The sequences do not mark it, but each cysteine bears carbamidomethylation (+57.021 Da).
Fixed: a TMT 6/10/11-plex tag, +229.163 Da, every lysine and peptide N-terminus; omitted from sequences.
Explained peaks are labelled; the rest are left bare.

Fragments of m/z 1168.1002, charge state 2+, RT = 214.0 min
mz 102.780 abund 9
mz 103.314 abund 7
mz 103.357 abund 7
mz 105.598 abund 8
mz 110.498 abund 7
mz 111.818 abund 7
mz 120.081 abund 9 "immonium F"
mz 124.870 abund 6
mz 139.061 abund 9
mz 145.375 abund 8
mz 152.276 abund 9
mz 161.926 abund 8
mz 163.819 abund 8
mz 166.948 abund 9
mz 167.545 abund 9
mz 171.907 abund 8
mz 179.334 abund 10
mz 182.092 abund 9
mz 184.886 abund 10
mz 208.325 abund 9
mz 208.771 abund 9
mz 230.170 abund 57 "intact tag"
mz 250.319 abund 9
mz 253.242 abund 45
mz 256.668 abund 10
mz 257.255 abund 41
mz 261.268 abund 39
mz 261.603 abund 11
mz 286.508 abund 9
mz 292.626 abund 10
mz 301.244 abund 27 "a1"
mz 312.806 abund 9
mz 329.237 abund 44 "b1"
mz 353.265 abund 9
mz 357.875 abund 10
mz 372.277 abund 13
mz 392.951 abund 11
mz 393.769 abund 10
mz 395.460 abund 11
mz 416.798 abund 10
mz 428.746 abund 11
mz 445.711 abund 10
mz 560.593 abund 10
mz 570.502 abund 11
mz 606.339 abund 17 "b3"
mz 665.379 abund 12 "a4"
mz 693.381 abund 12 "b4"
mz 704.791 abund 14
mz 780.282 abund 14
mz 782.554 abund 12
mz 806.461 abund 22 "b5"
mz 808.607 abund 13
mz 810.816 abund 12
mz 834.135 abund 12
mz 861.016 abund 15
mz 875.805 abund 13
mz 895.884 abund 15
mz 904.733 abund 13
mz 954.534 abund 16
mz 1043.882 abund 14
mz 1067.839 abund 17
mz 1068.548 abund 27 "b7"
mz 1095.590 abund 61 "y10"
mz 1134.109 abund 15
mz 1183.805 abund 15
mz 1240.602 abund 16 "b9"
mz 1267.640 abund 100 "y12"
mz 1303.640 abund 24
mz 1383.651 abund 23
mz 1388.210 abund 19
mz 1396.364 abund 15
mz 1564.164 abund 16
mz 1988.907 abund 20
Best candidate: VYNSLFDGDASIFAGQVFR, probability 0.90
Modified residues: only the fixed ones
Molecular formula: C105[13C]4H160N25[15N]O31
Monoisotopic mass: 2334.1847 Da
Share of listed intensity explained: 34%
Cleavages seen: 6 of 18
From protein: Neurocalcin delta (MGAL_10B050608, A0A8B6G7I8)
Precursor neutral mass: 2334.186 Da
Residues the ladder does not order: Y2-N3, F6-D7, G8-D9, A10-R19

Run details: Biological source: Mytilus galloprovincialis. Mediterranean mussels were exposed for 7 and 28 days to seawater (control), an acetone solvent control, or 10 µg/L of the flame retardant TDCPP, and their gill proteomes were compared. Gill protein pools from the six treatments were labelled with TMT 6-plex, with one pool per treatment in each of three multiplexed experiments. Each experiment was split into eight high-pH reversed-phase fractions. Sample conditions: run type: fraction series; material: gills; mixed conditions: control, solvent control (acetone) and TDCPP 10 µg/L at 7 and 28 days; extract: high pH reversed-phase peptide fraction; fraction: fraction 7. Cleaved with trypsin. Note that the instrument was LTQ Orbitrap Elite.